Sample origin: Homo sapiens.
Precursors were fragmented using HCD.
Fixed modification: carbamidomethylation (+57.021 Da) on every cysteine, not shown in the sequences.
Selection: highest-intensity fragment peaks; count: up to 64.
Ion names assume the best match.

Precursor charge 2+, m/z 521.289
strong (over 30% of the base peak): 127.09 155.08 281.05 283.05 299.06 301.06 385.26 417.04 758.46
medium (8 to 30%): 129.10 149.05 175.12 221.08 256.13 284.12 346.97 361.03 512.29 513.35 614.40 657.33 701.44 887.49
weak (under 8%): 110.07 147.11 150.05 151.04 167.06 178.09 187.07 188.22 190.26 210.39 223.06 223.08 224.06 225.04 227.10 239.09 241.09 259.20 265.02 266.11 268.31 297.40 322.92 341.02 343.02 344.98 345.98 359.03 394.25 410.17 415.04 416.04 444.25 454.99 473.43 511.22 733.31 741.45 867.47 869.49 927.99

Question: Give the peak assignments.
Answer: y7 = 758.46, y3 = 385.26, a2 = 127.09, b2 = 155.08, y8 = 887.49, b3 = 284.12, y5 = 614.40, y1 = 175.12, y4 = 513.35, y6 = 701.44, parent-H2O++ = 512.29, a3 = 256.13, b7 = 657.33, b3-H2O = 266.11, int. EG = 187.07, y8-H2O = 869.49, b9 = 867.47, b6-H2O = 511.22, b5-H2O = 410.17, y8++ = 444.25, int. PE = 227.10

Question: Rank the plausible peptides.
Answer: GPEGSTKPIR - 0.99

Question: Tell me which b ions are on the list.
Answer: b2, b3, b7 and b9.

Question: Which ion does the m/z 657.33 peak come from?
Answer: The ion b7 accounts for m/z 657.33: the first 7 residues (GPEGSTK), charge 1+.